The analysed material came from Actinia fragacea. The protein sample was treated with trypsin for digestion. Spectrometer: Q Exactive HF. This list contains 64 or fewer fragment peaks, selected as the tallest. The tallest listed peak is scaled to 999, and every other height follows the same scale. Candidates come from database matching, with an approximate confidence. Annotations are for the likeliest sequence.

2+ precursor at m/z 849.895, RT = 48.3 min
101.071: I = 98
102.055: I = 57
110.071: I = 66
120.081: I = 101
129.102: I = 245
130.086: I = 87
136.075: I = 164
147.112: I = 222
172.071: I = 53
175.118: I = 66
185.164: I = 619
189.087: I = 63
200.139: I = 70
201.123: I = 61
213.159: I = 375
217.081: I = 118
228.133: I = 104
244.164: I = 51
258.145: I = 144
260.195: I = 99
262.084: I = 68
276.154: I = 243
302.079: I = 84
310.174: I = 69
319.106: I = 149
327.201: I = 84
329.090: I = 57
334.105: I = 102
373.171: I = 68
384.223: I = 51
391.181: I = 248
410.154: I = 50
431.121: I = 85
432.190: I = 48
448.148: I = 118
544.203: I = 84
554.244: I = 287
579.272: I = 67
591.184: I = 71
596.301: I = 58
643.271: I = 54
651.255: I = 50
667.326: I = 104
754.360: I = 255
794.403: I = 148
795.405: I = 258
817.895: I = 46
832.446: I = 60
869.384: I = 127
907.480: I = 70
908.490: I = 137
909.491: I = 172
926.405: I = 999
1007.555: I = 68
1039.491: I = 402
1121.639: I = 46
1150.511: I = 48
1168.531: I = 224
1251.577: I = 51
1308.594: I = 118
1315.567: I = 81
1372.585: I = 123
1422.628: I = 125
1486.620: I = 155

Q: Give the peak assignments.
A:
- 147.112: y1 +K
- 276.154: y2 +E
- 391.181: y3 +D
- 554.244: y4 +Y
- 667.326: y5 +L
- 754.360: y6 +S
- 869.384: y7 +D
- 926.405: y8 +G
- 1039.491: y9 +I
- 1168.531: y10 +E
- 1315.567: y11 +M[Oxidation]
- 1372.585: y12 +G
- 1486.620: y13 +N
- 213.159: b2 +VL
- 327.201: b3 +N
- 384.223: b4 +G
- 129.102: y1-H2O
- 130.086: y1-NH3
- 258.145: y2-H2O
- 373.171: y3-H2O
- 1150.511: y10-H2O
- 1308.594: y12-CH4SO
- 1422.628: y13-CH4SO
- 310.174: b3-NH3
- 596.301: b6-CH4SO
- 643.271: b6-NH3
- 185.164: a2
- 817.895: precursor-CH4SO^2
- 172.071: int NG
- 200.139: int LN-CO
- 201.123: int SL
- 228.133: int LN
- 319.106: int NGM[Oxidation]
- 334.105: int GM[Oxidation]E
- 432.190: int LNGM[Oxidation]
- 448.148: int NGM[Oxidation]E
- 102.055: imm. E
- 136.075: imm. Y

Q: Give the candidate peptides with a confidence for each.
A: VLNGM[Oxidation]EIGDSLYDEK
Estimated probability: 99%

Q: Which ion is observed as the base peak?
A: The signal at m/z 926.405 is annotated y8: the last 8 residues (GDSLYDEK), charge 1+.

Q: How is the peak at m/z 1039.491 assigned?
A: m/z 1039.491 is due to y9, that is, the last 9 residues (IGDSLYDEK), charge 1+.

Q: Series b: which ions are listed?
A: b2, b3 and b4.

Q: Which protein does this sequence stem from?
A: Phosphoglycerate kinase (LOC116299999, A0A6P8IBD6, Actinia tenebrosa), residues 245 to 259.